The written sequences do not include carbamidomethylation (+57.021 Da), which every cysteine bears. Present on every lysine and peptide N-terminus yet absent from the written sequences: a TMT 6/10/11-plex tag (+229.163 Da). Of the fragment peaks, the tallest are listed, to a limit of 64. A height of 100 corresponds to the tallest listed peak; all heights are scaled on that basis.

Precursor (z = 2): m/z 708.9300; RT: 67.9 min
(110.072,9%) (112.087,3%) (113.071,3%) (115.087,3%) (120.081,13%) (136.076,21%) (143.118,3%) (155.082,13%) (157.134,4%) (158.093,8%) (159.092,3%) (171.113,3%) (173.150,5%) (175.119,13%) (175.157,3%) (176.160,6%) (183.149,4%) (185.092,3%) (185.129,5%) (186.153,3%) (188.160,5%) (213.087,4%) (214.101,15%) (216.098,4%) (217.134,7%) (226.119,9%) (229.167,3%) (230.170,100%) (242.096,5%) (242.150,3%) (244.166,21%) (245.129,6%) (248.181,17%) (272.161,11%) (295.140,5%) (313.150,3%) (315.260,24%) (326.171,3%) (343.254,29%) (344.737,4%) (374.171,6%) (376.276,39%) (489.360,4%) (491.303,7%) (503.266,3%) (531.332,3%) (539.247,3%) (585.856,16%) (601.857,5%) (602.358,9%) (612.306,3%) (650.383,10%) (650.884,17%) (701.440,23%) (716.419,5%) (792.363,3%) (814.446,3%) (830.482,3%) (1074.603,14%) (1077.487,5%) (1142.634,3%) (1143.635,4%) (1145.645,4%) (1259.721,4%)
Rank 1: LPFEPIDK (prob. 99%)
Monoisotopic mass: 1415.8430 Da
Error: +1.7 ppm
Backbone bonds with an ion: 5 of 7
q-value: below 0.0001
Observed mass: 1415.845 Da
Residues the ladder does not order: P2-F3, P5-I6
Ion assignments: 120.081 imm. F, 230.170 whole tag, 315.260 a1, 326.171 internal PID, 343.254 b1, 374.171 internal PFE, 376.276 y1, 491.303 y2, 701.440 y4, 716.419 b4, 830.482 y5, 1074.603 y7

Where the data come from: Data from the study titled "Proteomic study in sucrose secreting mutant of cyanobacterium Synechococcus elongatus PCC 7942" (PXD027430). Organism(s): Synechococcus elongatus PCC 7942 = FACHB-805. Protein pellets digested with trypsin in ammonium bicarbonate/trifluoroethanol after TCEP/iodoacetamide; C18 StageTip cleanup; TMT labelling, pooled, SepPak cleanup; nanoLC C18 125 min gradient; Q Exactive HF-X, top-10 HCD. Sample details: strain: PCC 7942. Digestion of the proteins employed trypsin.